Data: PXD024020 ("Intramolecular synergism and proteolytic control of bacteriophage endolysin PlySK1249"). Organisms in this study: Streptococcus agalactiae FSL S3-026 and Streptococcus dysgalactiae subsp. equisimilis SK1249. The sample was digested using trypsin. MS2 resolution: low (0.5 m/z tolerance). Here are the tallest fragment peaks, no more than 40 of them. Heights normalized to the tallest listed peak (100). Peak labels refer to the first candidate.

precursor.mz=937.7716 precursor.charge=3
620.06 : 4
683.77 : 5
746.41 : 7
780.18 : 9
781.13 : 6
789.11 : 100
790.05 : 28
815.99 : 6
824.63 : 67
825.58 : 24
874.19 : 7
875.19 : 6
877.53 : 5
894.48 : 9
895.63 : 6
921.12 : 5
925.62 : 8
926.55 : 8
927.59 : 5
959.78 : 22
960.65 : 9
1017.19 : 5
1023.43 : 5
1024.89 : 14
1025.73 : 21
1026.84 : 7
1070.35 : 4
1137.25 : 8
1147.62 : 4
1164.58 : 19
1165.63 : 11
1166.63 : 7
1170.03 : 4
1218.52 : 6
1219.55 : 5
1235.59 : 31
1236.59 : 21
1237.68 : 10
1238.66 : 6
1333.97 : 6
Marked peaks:
| m/z | ion |
|---|---|
| 1023.43 | y9 |
| 789.11 | y14²⁺ |
| 824.63 | y15²⁺ +A |
| 874.19 | y16²⁺ +V |
| 1024.89 | y19²⁺ +MGN |
| 1164.58 | b11 |
| 1235.59 | b12 +A |
| 746.41 | b7-NH3 |
| 1147.62 | b11-NH3 |
| 1218.52 | b12-NH3 |
| 894.48 | y8 or b8 |
| 959.78 | y18²⁺ or b18²⁺ |
| 1165.63 | b11+i |
| 1219.55 | b12-NH3+i |
| 1236.59 | b12+i |
Match: ATFDNTIMGNVAPIQSQEQDSNGM[+15.9949]VK
Conf.: 90%
Mods: oxidation on M24
Chemical formula: C116H187N33O44S2
Monoisotopic mass: 2810.2851 Da
Precursor error: +2.8 ppm
Explained intensity: 61%
Protein: Phosphate-binding protein PstS 1 (pstS1, Q8E5K2)
Precursor neutral mass: 2810.293 Da
Order not fixed by the main ion series: A1-I7, M8-N10, P13-Q17, E18-K26